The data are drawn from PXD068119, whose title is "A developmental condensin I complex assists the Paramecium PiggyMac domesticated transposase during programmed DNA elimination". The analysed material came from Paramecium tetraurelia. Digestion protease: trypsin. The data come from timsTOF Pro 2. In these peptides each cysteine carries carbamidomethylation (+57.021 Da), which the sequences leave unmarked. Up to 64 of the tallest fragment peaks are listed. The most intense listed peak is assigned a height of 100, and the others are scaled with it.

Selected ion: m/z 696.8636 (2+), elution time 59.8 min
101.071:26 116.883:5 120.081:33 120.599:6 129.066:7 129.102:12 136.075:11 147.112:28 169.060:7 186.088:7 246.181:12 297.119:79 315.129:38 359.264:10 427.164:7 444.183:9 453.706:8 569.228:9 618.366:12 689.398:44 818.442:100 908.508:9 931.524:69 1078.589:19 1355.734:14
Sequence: EGQFIEAGAMIVK
Reliability: very high
PTMs: none; Chemical formula: C62H101N15O19S; Calculated mass: 1391.7119 Da; Precursor error: +0.5 ppm; Bonds covered: 8 of 12; Protein: Uncharacterized protein (GSPATT00017661001, A0DJV0); Taxon: Paramecium tetraurelia; Measured neutral mass: 1391.713 Da; Stretches of unproven order: E1-Q3, G8-M10
Identified fragments:
818.442,y8
297.119,b3-H2O
931.524,y9
689.398,y7
315.129,b3
120.081,imm F
147.112,y1
101.071,imm Q
1078.589,y10
246.181,y2
618.366,y6
129.102,y1-H2O
359.264,y3
444.183,b4-H2O
169.060,b2-H2O
186.088,int GQ
129.066,int AG